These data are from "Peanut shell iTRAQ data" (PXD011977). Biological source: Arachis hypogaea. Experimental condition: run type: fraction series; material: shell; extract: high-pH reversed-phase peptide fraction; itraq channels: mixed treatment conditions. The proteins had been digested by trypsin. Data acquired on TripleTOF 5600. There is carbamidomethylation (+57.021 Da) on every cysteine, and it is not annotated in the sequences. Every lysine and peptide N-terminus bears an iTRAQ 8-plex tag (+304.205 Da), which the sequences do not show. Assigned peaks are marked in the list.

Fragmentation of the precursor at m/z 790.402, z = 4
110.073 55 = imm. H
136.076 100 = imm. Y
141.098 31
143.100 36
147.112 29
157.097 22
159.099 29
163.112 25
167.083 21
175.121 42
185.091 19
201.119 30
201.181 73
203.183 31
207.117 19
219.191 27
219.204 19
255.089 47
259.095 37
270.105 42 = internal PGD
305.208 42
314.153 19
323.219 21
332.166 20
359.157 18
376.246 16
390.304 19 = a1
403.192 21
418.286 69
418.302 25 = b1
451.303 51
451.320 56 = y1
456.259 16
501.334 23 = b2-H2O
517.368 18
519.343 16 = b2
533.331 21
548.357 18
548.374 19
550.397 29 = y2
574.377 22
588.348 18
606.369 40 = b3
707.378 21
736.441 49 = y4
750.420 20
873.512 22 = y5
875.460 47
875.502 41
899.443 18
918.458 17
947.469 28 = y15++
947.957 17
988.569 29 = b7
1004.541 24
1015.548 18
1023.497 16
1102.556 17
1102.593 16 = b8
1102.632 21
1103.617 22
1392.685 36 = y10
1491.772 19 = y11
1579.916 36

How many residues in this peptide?
24 residues.

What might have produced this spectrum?
LTSPGDLNYPSFAVEFGADHGEVK [secure]

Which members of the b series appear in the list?
b1, b2, b3, b7 and b8.

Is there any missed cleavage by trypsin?
Zero.

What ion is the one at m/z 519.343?
m/z: 519.343 | Ion: b2 | Description: the first 2 residues (LT), charge 1+

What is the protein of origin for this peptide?
Subtilisin-like protease SBT1.4 (Ahy_B09g095895, A0A444XH30), residues 670 to 693; the same sequence is also encoded elsewhere (other genes: 1).